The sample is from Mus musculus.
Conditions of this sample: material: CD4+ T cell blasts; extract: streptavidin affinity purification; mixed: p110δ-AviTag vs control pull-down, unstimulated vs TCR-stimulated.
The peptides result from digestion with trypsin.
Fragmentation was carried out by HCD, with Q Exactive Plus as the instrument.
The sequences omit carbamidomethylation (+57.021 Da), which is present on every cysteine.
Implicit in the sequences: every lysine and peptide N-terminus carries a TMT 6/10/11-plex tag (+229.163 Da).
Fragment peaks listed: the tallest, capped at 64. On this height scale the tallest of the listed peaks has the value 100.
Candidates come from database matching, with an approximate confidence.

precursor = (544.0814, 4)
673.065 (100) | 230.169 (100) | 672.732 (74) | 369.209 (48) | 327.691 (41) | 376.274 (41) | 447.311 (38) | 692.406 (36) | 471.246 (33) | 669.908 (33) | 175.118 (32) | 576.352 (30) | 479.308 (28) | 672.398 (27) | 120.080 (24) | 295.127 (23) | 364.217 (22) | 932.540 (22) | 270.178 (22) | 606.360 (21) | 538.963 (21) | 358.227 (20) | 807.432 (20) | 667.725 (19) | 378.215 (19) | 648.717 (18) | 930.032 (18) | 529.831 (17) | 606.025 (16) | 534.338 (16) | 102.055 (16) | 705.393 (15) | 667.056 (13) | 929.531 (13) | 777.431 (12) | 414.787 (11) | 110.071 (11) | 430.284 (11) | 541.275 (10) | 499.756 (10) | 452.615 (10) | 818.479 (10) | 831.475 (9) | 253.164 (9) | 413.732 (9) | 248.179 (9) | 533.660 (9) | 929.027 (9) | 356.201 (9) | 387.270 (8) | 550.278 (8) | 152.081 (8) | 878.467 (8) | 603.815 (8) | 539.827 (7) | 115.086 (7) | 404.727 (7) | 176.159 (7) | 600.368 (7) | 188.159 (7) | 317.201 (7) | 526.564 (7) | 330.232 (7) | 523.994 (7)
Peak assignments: y1 at 376.274, y2 at 447.311, y3 at 576.352, y4 at 705.393, y5 at 818.479, b1 at 358.227, b3++ at 414.787, b4++ at 479.308, b6++ at 600.368, b7+++ at 452.615, y2-NH3 at 430.284, b7-NH3++ at 669.908, a1 at 330.232, p-NH3++++ at 539.827, immonium E at 102.055, intact tag at 230.169
Matches: {"QLKEELRLEEAK": "99%"}
Chemical formula: C88[13C]12H172N21[15N]3O28
Theoretical neutral mass: 2172.3087 Da
Precursor mass error: -5.6 ppm
Explained intensity: 30%
Cleavages seen: 9 of 11
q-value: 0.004
Source protein: Transcriptional repressor p66 alpha (Gatad2a, Q8CHY6)
Protein's organism: Mus musculus
Neutral mass: 2172.296 Da
Order not fixed by the main ion series: L2-K3, E5-L6